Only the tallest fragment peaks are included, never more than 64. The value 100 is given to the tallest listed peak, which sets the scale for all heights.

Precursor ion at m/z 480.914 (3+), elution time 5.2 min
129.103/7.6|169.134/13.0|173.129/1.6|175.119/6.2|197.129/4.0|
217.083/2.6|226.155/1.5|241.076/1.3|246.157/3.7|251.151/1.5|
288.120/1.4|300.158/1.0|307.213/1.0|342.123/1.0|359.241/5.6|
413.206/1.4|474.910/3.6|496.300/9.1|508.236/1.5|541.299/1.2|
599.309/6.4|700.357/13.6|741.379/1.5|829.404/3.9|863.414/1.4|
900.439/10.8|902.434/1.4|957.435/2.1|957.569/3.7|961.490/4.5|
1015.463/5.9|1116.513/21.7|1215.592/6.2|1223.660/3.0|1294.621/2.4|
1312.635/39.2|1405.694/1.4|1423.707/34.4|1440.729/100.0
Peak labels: y_1 at 175.119 | y_2 at 246.157 | y_3 at 359.241 | y_4 at 496.300 | y_5 at 599.309 | y_5++ at 300.158 | y_6 at 700.357 | y_7 at 829.404 | y_8 at 900.439 | y_9 at 1015.463 | y_9++ at 508.236 | y_10 at 1116.513 | y_11 at 1215.592 | y_12 at 1312.635 | b_2 at 226.155 | b_5 at 541.299 | b_7 at 741.379 | y_12-H2O at 1294.621 | b_3-H2O at 307.213 | b_8-NH3++ at 413.206 | precursor-H2O+++ at 474.910 | precursor at 1440.729 | internal PV-CO at 169.134 | internal PV at 197.129 | internal TD at 217.083 | internal CH at 241.076 | internal HL at 251.151 | internal TDA at 288.120 | internal TCH at 342.123
Assignment: KPVTDAETCHLAR
Match confidence: 75%
Other contenders: nothing close
Measured neutral mass: 1439.720 Da

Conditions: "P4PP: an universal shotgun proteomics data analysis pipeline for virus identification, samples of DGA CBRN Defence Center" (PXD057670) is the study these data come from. Digest: trypsin. Analysis was carried out on Q Exactive.